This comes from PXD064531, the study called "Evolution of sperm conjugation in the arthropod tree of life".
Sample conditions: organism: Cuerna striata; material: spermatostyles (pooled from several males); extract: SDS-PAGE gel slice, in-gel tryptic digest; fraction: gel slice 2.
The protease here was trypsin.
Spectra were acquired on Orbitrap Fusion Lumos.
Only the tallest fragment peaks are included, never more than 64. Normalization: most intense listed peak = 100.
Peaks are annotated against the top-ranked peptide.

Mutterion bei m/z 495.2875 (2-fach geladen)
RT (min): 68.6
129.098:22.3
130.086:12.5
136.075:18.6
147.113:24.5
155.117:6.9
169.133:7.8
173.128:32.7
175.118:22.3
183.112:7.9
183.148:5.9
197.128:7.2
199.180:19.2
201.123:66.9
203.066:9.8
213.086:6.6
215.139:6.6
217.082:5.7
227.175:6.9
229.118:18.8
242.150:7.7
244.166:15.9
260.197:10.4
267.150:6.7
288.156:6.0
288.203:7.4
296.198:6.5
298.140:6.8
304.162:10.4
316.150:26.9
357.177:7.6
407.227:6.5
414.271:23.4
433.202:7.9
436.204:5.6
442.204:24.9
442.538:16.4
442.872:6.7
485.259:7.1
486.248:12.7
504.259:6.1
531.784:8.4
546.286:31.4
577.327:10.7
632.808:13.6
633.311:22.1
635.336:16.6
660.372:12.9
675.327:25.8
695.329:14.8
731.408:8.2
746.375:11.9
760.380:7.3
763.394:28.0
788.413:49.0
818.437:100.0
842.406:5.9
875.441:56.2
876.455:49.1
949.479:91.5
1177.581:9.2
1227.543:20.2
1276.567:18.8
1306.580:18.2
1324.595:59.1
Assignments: 147.113 -> y1 +K, 244.166 -> y2 +P, 407.227 -> y3 +Y, 635.336 -> y5 +LD, 763.394 -> y6 +Q, 227.175 -> b2 +IL, 130.086 -> y1-NH3, 746.375 -> y6-NH3, 199.180 -> a2, 136.075 -> Imm-Y
Match: ILQLDYPK 90%
Elemental formula: C47H76N10O13
Precursor mass error: +1.1 ppm
Backbone bonds with an ion: 5 of 7
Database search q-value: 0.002
Order not shown by the fragments: L4-D5